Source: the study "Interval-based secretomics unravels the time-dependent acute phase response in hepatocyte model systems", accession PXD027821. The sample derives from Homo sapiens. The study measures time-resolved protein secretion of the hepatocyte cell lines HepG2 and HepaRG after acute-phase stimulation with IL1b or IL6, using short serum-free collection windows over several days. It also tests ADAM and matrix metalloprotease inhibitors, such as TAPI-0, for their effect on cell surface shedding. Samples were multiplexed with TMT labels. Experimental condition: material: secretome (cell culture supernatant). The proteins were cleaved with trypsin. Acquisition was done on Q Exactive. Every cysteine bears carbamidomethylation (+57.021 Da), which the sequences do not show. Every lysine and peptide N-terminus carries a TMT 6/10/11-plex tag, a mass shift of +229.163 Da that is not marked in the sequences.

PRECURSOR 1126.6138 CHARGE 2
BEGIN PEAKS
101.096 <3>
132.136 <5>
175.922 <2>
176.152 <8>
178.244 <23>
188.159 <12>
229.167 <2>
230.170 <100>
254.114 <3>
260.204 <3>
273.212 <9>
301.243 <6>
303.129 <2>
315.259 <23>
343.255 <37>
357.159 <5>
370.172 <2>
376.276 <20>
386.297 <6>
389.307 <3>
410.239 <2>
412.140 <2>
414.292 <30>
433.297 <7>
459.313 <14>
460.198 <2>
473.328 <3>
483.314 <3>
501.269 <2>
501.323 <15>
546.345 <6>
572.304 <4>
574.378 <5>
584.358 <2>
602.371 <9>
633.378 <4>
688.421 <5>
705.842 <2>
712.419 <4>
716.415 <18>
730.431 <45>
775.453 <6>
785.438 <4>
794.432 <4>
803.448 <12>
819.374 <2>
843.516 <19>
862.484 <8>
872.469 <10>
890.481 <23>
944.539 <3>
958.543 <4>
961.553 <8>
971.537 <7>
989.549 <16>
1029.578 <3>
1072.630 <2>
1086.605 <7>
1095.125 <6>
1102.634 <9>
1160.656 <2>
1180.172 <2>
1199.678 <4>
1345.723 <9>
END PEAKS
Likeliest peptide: LASTNSSVLGADLPSSM[+15.9949]K (confident)
Elemental formula: C90[13C]8H168N22[15N]2O33S; Calculated monoisotopic mass: 2251.2135 Da; Error: -0.2 ppm; Cleavages seen: 12 of 17; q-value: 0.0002; Species: Homo sapiens; Residues whose order the peaks leave open: G10-D12, P14-M17
Marked peaks: 230.17 tag ion, 730.43 y5-64, 343.26 b1, 414.29 b2, 315.26 a1, 890.48 b7, 376.28 y1, 843.52 y6-64, 716.42 b5, 989.55 b8, 501.32 b3, 459.31 y2-64, 803.45 b6, 872.47 b7-18, 1102.63 b9, 602.37 b4, 1345.72 b12, 961.55 a8, 862.48 a7, 1086.61 y9-64, 971.54 b8-18, 546.35 y3-64, 775.45 a6, 386.30 a2, 688.42 a5, 574.38 a4, 633.38 y4-64, 958.54 y7-64, 1199.68 y10-64, 785.44 b6-18, 794.43 y5, 473.33 a3, 483.31 b3-18, 1029.58 y8-64, 584.36 b4-18, 303.13 int. STN